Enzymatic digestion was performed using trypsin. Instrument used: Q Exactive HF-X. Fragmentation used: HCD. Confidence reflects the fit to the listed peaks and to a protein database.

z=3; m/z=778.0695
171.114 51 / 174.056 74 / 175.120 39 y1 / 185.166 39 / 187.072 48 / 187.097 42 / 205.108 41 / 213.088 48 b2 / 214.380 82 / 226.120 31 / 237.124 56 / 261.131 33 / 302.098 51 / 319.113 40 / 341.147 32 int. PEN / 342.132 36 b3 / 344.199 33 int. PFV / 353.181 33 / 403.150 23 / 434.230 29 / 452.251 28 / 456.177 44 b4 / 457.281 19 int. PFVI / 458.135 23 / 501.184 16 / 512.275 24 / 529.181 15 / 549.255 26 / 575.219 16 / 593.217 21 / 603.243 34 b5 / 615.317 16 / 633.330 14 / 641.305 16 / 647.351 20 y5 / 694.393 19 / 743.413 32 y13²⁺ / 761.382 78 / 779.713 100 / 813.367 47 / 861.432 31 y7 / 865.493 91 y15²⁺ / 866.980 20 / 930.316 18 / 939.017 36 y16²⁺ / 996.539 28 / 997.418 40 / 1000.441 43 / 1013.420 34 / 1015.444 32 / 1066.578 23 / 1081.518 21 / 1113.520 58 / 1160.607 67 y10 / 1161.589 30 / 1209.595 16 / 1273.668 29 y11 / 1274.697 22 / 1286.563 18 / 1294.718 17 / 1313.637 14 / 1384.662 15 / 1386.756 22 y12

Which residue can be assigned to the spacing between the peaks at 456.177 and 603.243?
Observed 147.066, residue mass 147.068, matched to phenylalanine (F).

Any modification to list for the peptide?
No modifications to list.

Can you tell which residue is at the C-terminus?
Arginine, symbol R.

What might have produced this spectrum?
DPENFPFVIIGNKVDETNKR
Match confidence: 0.99